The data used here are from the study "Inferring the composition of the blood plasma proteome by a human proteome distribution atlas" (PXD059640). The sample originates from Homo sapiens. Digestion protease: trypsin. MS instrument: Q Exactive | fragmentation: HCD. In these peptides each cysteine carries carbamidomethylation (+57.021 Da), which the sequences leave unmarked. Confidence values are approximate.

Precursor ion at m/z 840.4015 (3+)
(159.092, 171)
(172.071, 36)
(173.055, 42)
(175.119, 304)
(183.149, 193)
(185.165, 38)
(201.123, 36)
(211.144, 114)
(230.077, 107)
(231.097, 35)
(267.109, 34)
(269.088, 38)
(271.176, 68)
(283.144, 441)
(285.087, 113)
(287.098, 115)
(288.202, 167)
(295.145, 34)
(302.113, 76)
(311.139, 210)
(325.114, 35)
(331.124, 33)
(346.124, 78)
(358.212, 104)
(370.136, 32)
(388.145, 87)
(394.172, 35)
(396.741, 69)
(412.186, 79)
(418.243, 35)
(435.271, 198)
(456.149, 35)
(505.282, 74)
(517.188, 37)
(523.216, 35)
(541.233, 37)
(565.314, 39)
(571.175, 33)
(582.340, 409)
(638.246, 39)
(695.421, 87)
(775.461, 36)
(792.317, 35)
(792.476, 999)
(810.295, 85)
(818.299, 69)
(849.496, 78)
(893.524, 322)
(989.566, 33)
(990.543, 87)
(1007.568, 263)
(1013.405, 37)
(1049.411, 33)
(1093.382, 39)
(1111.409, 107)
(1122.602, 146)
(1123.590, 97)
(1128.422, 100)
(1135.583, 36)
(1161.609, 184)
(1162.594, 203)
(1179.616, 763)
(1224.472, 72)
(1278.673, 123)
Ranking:
1. FYTEDGNWDLVGN(+0.98)NTPIFFIR, 0.98
Formula: C118H163N27O35
Precursor mass error: +0.9 ppm
Share of listed intensity explained: 89%
Cleavages seen: 16 of 20
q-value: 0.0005
Observed mass: 2518.183 Da
Residues the ladder does not order: F1-Y2, D5-W8
Assignments:
  159.09 W immonium
  172.07 int GN
  173.06 int DG
  175.12 y1
  183.15 int PI-CO
  211.14 int PI
  230.08 int N(+0.98)N
  231.10 int TE
  271.18 y2-NH3
  283.14 a2
  287.10 int DGN
  288.20 y2
  295.15 int FF
  302.11 int WD
  311.14 b2
  331.12 int N(+0.98)NT
  346.12 int TED
  358.21 int PIF
  388.15 int GN(+0.98)NT
  394.17 b3-H2O
  396.74 y6++
  412.19 b3
  418.24 y3-NH3
  435.27 y3
  505.28 int PIFF
  523.22 b4-H2O
  541.23 b4
  565.31 y4-NH3
  582.34 y4
  638.25 b5-H2O
  695.42 y5
  792.48 y6
  810.30 b7-NH3
  893.52 y7
  989.57 y8-H2O
  990.54 y8-NH3
  1007.57 y8
  1013.41 b8
  1111.41 b9-NH3
  1122.60 y9
  1128.42 b9
  1161.61 y10-H2O
  1162.59 y10-NH3
  1179.62 y10
  1224.47 b10-NH3
  1278.67 y11